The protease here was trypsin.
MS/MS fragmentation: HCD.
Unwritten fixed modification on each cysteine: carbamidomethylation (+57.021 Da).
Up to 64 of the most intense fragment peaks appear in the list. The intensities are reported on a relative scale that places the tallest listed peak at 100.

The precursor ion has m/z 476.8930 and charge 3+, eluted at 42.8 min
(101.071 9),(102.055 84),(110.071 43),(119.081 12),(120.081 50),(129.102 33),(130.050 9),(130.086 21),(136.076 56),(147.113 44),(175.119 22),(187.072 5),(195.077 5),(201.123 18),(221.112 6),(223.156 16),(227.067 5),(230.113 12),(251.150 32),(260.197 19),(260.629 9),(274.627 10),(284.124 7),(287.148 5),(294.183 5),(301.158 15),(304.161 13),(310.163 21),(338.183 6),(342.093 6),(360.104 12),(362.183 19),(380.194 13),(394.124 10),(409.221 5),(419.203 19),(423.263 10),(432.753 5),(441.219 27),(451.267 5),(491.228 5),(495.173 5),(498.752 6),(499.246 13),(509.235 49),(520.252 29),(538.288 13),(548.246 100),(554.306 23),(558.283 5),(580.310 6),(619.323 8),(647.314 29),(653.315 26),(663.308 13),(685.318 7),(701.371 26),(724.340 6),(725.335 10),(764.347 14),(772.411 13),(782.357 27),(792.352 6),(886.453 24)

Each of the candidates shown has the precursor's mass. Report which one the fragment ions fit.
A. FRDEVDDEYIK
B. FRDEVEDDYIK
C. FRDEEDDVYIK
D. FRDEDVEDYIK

B, i.e. FRDEVEDDYIK.

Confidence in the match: 99%
Interpreted peaks: b4+ at 548.246, immonium E at 102.055, immonium Y at 136.076, immonium F at 120.081, y1+ at 147.113, y1-H2O+ at 129.102, b5+ at 647.314, a4+ at 520.252, y7++ at 441.219, y6+ at 782.357, y5+ at 653.315, y1-NH3+ at 130.086, b3+ at 419.203, y2+ at 260.197, y6-H2O+ at 764.347, y4+ at 538.288, EDD internal at 360.104, y3+ at 423.263, b4++ at 274.627, DDY internal at 394.124, a5+ at 619.323, EDD-H2O internal at 342.093, b2-NH3+ at 287.148